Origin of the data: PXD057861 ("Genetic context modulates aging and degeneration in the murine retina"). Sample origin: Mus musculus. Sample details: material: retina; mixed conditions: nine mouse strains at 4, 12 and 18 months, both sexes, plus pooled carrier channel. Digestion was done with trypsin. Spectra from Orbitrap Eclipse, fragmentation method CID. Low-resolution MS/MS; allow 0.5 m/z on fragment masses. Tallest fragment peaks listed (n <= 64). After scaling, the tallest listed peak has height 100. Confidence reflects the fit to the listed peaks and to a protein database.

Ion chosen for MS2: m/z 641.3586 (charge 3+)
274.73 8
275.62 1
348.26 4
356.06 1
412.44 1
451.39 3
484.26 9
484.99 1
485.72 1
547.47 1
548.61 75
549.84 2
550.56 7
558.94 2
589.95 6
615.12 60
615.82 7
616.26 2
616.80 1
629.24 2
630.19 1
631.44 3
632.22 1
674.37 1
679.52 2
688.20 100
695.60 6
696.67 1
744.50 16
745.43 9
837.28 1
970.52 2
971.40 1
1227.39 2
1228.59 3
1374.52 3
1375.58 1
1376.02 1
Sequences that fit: {"[TMTpro]-YYLPEEQFPK[TMTpro]": "confident"}
Mods: a TMTpro tag on the N-terminus and a TMTpro tag on K10 | Molecular formula: C80[13C]14H138N14[15N]4O24 | Calculated mass: 1921.0482 Da | Error: +3.0 ppm | Explained intensity: 70% | Bond coverage: 7 of 9 | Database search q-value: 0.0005 | Protein: Sodium/potassium-transporting ATPase subunit alpha-3 (Atp1a3, Q6PIC6) | Location: 548-557 | Organism: Mus musculus | Measured neutral mass: 1921.054 Da | Cleavage: one end was not made by the enzyme | Residues whose order the peaks leave open: Y1-Y2, P4-E5
Peak assignments: 451.39 = y1 | 548.61 = y2 | 274.73 = y2²⁺ | 695.60 = y3 | 348.26 = y3²⁺ | 589.95 = y7²⁺ | 631.44 = b2 | 744.50 = b3 | 970.52 = b5 | 550.56 = b6²⁺ | 1374.52 = b8 | 688.20 = b8²⁺ | 696.67 = y3 M+1 | 745.43 = b3 M+1 | 971.40 = b5 M+1 | 1375.58 = b8 M+1